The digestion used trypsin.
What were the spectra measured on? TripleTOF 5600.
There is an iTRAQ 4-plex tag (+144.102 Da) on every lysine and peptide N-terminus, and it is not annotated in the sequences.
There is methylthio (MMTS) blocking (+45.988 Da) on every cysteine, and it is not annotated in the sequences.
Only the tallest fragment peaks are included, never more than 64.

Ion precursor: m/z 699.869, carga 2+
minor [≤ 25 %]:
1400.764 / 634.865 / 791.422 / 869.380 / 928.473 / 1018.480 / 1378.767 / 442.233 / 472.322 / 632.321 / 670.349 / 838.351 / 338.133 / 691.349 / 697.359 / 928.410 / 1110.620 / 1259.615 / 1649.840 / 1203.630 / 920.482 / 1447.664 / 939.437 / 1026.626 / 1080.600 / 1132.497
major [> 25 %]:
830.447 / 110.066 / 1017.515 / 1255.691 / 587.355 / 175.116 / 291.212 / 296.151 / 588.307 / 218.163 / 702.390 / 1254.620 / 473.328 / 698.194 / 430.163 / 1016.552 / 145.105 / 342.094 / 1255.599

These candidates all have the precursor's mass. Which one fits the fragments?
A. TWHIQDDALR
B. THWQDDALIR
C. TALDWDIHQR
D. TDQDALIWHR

Candidate B: THWQDDALIR.

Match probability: 0.95
Peak annotations:
- y1, 175.116
- a1, 218.163
- internal QDDA, 430.163
- y4, 472.322
- y5, 587.355
- precursor-NH3++, 691.349
- b4, 697.359
- y6, 702.390
- y7, 830.447